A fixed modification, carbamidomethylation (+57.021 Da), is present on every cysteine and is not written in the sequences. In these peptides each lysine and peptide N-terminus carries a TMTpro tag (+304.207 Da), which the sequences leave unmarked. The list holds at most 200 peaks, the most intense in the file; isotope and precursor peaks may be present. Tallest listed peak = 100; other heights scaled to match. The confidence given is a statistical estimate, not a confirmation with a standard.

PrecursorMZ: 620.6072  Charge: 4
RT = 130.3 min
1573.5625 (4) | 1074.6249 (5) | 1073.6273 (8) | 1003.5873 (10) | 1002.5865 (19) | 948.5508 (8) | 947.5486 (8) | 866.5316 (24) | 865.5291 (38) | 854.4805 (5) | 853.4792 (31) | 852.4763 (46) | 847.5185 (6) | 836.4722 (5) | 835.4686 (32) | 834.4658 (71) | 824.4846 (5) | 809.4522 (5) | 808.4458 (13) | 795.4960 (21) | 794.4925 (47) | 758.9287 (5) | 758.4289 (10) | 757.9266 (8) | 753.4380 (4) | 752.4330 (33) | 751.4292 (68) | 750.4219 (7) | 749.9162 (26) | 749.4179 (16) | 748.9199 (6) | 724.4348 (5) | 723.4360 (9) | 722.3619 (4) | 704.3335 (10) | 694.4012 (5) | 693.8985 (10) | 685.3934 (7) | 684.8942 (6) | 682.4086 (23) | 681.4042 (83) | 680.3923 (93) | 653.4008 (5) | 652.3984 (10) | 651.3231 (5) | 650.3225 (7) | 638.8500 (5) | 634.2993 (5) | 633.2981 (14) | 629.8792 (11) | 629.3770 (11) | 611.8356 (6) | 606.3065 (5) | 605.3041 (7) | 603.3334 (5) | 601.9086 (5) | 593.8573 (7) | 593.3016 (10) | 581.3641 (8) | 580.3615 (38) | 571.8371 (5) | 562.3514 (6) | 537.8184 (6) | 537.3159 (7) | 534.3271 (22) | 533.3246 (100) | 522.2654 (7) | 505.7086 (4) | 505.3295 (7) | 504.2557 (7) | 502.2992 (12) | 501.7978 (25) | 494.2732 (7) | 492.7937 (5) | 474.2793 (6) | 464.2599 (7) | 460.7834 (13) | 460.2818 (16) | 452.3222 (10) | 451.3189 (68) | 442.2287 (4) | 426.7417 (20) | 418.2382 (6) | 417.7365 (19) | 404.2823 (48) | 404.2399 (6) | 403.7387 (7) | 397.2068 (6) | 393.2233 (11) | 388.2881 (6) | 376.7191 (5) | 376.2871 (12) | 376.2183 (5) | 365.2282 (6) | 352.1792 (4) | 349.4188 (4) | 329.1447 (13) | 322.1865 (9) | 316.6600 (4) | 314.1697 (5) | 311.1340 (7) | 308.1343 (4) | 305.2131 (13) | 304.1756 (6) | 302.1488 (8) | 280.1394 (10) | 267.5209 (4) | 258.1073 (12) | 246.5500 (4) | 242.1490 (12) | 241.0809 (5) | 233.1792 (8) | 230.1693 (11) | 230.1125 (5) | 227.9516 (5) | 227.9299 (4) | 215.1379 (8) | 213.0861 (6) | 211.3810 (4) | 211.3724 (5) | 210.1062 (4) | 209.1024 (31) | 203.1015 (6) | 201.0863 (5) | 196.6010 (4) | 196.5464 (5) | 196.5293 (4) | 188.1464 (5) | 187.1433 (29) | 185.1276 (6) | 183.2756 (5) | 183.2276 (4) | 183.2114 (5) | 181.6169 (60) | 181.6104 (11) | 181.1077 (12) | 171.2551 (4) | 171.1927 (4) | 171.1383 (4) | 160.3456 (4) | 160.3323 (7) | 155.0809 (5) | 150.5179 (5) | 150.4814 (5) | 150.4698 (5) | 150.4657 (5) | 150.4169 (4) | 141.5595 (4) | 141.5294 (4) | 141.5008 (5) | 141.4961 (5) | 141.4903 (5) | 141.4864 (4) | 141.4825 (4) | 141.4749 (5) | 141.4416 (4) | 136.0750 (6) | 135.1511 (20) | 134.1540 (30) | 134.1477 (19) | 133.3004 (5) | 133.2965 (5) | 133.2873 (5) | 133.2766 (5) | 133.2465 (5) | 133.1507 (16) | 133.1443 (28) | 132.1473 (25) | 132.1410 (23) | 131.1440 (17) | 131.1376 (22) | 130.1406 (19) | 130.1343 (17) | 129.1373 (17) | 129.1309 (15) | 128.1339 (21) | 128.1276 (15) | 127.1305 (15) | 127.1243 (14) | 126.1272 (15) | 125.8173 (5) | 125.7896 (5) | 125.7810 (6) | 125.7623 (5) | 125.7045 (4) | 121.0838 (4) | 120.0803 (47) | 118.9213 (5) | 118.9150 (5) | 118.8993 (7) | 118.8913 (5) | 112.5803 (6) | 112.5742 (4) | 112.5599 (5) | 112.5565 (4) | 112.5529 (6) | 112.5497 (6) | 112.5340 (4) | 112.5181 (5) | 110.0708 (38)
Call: VEFATLQEALAHALTEK
Confidence: confident
Other possibilities: none close
Elemental formula: C100[13C]14H185N23[15N]4O33
Calculated mass: 2478.3979 Da
Mass error: +0.7 ppm
Intensity explained: 74%
Bond coverage: 16 of 16
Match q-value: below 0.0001
Protein: Nuclear mitotic apparatus protein 1 (NUMA1, Q14980)
Measured neutral mass: 2478.400 Da
Order not shown by the fragments: none
Annotation:
  110.0708 immonium H
  120.0803 immonium F
  121.0838 immonium F isotope
  126.1272 reporter
  127.1243 reporter
  127.1305 reporter
  128.1276 reporter
  128.1339 reporter
  129.1309 reporter
  129.1373 reporter
  130.1343 reporter
  130.1406 reporter
  131.1376 reporter
  131.1440 reporter
  132.1410 reporter
  132.1473 reporter
  133.1443 reporter
  133.1507 reporter
  134.1477 reporter
  134.1540 reporter
  135.1511 reporter
  181.1077 int. AH-CO
  185.1276 int. AL
  187.1433 int. TL-CO
  188.1464 int. TL-CO isotope
  201.0863 int. EA
  209.1024 int. AH
  210.1062 int. AH isotope
  215.1379 int. TL
  230.1125 int. QE-CO
  242.1490 int. LQ
  258.1073 int. QE
  280.1394 int. AHA
  305.2131 whole tag
  311.1340 int. QEA-H2O
  314.1697 int. EAL
  322.1865 int. LAH
  329.1447 int. QEA
  376.2871 a1
  393.2233 int. ALAH
  404.2823 b1
  442.2287 int. LQEA
  451.3189 y1
  452.3222 y1 isotope
  492.7937 y6-H2O++
  501.7978 y6++
  502.2992 y6++ isotope
  505.3295 a2
  533.3246 b2
  534.3271 b2 isotope
  537.3159 y7++
  537.8184 y7++ isotope
  562.3514 y2-H2O
  580.3615 y2
  581.3641 y2 isotope
  593.8573 y8++
  629.3770 y9++
  629.8792 y9++ isotope
  652.3984 a3
  653.4008 a3 isotope
  680.3923 b3
  681.4042 y3
  682.4086 y3 isotope
  684.8942 y10-H2O++
  685.3934 y10-H2O++ isotope
  693.8985 y10++
  694.4012 y10++ isotope
  723.4360 a4
  724.4348 a4 isotope
  748.9199 y11-H2O++
  749.4179 y11-NH3++
  749.9162 y11-NH3++ isotope
  750.4219 y11-NH3++ 2nd isotope
  751.4292 b4
  752.4330 b4 isotope
  753.4380 b4 2nd isotope
  757.9266 y11++
  758.4289 y11++ isotope
  758.9287 y11++ 2nd isotope
  794.4925 y4
  795.4960 y4 isotope
  824.4846 a5
  834.4658 b5-H2O
  835.4686 b5-H2O isotope
  836.4722 b5-H2O 2nd isotope
  847.5185 y5-H2O
  852.4763 b5
  853.4792 b5 isotope
  854.4805 b5 2nd isotope
  865.5291 y5
  866.5316 y5 isotope
  947.5486 b6-H2O
  948.5508 b6-H2O isotope
  1002.5865 y6
  1003.5873 y6 isotope
  1073.6273 y7
  1074.6249 y7 isotope

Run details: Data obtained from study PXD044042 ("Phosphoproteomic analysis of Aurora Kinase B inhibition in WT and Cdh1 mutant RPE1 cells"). The sample derives from Homo sapiens. The sample: strain: RPE1; material: cells; tmt mix: wild type and Cdh1 mutant, barasertib and untreated. Protease used: trypsin. Instrument: Orbitrap Eclipse, HCD.